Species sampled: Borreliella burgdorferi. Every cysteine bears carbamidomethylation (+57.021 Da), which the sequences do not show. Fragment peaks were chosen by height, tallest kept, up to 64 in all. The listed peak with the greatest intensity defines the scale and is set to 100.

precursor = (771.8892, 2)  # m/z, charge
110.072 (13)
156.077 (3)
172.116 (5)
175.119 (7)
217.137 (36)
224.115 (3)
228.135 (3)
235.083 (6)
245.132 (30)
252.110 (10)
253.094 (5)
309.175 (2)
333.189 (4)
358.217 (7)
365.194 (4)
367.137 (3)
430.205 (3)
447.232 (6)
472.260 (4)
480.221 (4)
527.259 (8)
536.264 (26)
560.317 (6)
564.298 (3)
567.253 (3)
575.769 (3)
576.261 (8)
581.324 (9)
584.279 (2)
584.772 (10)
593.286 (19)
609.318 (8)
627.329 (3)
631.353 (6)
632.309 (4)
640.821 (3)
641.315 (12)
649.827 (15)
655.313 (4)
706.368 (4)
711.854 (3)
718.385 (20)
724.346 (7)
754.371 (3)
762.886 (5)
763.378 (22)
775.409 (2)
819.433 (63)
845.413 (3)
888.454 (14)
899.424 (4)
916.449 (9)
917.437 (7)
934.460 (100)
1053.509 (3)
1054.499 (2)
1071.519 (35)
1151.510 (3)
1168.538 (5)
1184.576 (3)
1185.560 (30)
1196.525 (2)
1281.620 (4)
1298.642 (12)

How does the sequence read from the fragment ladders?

For the precursor at m/z 771.8892 in charge state 2+, the neutral mass is 1541.764 Da.

We read the y series from the C-terminus, starting from water plus a proton (19.018):
y1 175.119: +156.101 = R
y3 333.189: +158.070 = a gap consistent with A + S, or G + T
y4 447.232: +114.043 = N
y5 560.317: +113.085 = L/I
y6 631.353: +71.036 = A
y7 718.385: +87.032 = S
y8 819.433: +101.048 = T
y9 934.460: +115.027 = possibly D
y10 1071.519: +137.059 = H
y11 1185.560: +114.041 = N
y12 1298.642: +113.082 = L/I
The last y ion falls 244.13 short of MH+, which corresponds to a gap consistent with F + P, or L/I + M

b ladder as read from the N-terminus, with a proton (1.007) as the base:
b2 245.132: +244.125 = a gap consistent with F + P, or L/I + M
b3 358.217: +113.085 = L/I
b4 472.260: +114.043 = N
b5 609.318: +137.058 = H
b6 724.346: +115.028 = possibly D
b ion 1281.620: +557.274 = a stretch that the mass alone does not identify
Last b -> MH+ - H2O (whole peptide): 243.14 = a gap consistent with D + K, or R + S

The complement of y 333.189 lies 71.03 from b 1281.620: A
The complement of y 175.119 lies 87.04 from b 1281.620: S

Partial sequence: (244.125 Da)LNH(115.028 Da)TSALNASR. Read L as L or I.

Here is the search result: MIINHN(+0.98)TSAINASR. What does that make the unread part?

244.125: MI, 244.125 by calculation
115.028: N(+0.98), 115.027 by calculation
Calculated mass 1541.762 Da; observed 1541.764 Da.

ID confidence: very strong
Marked peaks: immonium H 110.072, y(1) 175.119, a(2) 217.137, internal-NH-CO 224.115, internal-IN 228.135, b(2) 245.132, internal-NH 252.110, internal-HN(+0.98) 253.094, y(3) 333.189, b(3) 358.217, internal-INH 365.194, internal-NHN(+0.98) 367.137, y(4)-NH3 430.205, y(4) 447.232, b(4) 472.260, internal-INHN(+0.98) 480.221, y(10)-H2O^2 527.259, y(10)^2 536.264, y(5) 560.317, a(5) 581.324, y(11)-H2O^2 584.279, y(11)-NH3^2 584.772, y(11)^2 593.286, b(5) 609.318, y(6) 631.353, b(12)-H2O^2 632.309, y(12)-H2O^2 640.821, b(12)^2 641.315, y(12)^2 649.827, y(13)^2 706.368, y(7) 718.385, b(6) 724.346, precursor-H2O^2 762.886, precursor-NH3^2 763.378, y(8) 819.433, y(9)-H2O 916.449, y(9)-NH3 917.437, y(9) 934.460, y(10)-H2O 1053.509, y(10)-NH3 1054.499, y(10) 1071.519, y(11)-NH3 1168.538, y(11) 1185.560, b(12) 1281.620, y(12) 1298.642